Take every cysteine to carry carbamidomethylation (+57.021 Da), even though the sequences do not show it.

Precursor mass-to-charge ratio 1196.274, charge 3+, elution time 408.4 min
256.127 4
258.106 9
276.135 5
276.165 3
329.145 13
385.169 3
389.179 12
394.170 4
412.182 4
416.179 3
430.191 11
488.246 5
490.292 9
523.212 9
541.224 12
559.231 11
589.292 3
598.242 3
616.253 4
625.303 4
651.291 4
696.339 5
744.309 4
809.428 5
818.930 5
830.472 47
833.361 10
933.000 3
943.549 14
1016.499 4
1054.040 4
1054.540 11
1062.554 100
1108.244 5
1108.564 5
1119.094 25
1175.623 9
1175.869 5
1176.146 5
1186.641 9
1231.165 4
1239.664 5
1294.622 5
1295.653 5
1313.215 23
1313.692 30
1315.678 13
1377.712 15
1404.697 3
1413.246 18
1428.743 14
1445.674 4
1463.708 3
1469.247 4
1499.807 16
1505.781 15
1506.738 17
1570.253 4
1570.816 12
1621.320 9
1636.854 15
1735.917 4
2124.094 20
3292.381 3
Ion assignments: y2 at 276.165 | y4 at 490.292 | y8 at 830.472 | y9 at 943.549 | y11 at 1186.641 | y12 at 1315.678 | y13 at 1428.743 | y14 at 1499.807 | y15 at 1636.854 | y15^2 at 818.930 | y16 at 1735.917 | y19 at 2124.094 | y19^2 at 1062.554 | y20^2 at 1119.094 | y21^2 at 1175.623 | y22^2 at 1239.664 | y23^2 at 1313.215 | y24^2 at 1377.712 | y25^2 at 1413.246 | y27^2 at 1505.781 | b9 at 833.361 | b14 at 1463.708 | y19-NH3^2 at 1054.040 | y22-NH3^2 at 1231.165 | y25-NH3^2 at 1404.697 | b3-H2O at 258.106 | b4-H2O at 329.145 | b5-H2O at 430.191 | b6-H2O at 559.231 | b7-H2O at 616.253 | b8-H2O at 744.309 | b14-H2O at 1445.674 | internal-FQ at 276.135 | internal-PYQ at 389.179 | internal-PYQV at 488.246 | internal-PYQVH at 625.303 | internal-PYQVHA at 696.339 | y19-NH3^2 13C at 1054.540
Peptide candidates:
1. SSTATEGQAEFQLLPYQVHALENELPTAATITR, 99%
Bond coverage: 18 of 32; Peptide ends: one end was not made by the enzyme; Residues the ladder does not order: S1-E6, G7-Q8, P15-Q17, N23-E24, P26-A29, T30-I31, T32-R33

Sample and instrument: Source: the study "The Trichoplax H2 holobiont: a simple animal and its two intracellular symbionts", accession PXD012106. The material is from Trichoplax sp. H2. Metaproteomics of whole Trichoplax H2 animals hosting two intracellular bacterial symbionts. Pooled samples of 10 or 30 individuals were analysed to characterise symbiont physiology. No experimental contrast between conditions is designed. Recorded for this sample: material: whole animals. enzyme=trypsin. The instrument was Q Exactive, and the fragmentation method was HCD.